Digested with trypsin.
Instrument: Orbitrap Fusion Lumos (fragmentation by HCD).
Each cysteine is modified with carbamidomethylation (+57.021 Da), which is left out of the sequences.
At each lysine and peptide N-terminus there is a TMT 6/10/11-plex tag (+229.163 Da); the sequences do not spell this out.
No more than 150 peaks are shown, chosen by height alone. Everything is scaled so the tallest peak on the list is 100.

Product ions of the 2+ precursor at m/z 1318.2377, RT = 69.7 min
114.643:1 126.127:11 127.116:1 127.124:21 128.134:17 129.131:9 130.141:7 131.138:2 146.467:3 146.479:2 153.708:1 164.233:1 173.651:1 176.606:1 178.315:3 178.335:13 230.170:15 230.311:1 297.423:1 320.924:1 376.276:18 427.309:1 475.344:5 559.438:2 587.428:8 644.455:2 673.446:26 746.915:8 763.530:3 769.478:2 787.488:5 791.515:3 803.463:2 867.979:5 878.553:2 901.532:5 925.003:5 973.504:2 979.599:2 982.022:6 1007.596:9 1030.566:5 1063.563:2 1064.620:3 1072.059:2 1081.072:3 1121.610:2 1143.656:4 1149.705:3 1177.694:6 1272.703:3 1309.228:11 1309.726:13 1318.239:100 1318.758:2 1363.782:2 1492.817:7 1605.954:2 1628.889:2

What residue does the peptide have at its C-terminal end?
Lysine (K)

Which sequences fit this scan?
KGFSEGLWEIENNPTVK - secure

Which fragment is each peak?
y1 (376.276), y2 (475.344), y4 (673.446), y5 (787.488), y6 (901.532), y7 (1030.566), y8 (1143.656), y9 (1272.703), y12 (1628.889), b1 (587.428), b2 (644.455), b3 (791.515), b4 (878.553), b5 (1007.596), b6 (1064.620), b7 (1177.694), b8 (1363.782), b9 (1492.817), b9++ (746.915), b10++ (803.463), b11++ (867.979), b12++ (925.003), b13++ (982.022), b15++ (1081.072), y5-H2O (769.478), b13-NH3++ (973.504), b15-H2O++ (1072.059), b16-H2O++ (1121.610), a1 (559.438), a3 (763.530), a5 (979.599), a7 (1149.705), precursor-H2O++ (1309.228), precursor++ (1318.239), cleaved tag (230.170), reporter ion (126.127), reporter ion (127.124), reporter ion (128.134), reporter ion (129.131), reporter ion (130.141), reporter ion (131.138), precursor-H2O++ isotope (1309.726)

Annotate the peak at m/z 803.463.
You are looking at b10++ at m/z 803.463, which corresponds to the first 10 residues (KGFSEGLWEI), charge 2+.

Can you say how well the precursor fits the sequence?
The calculated m/z equals 1318.2386; accordingly, the error equals -0.7 ppm.

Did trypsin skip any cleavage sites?
The number of missed sites is 1: after K1.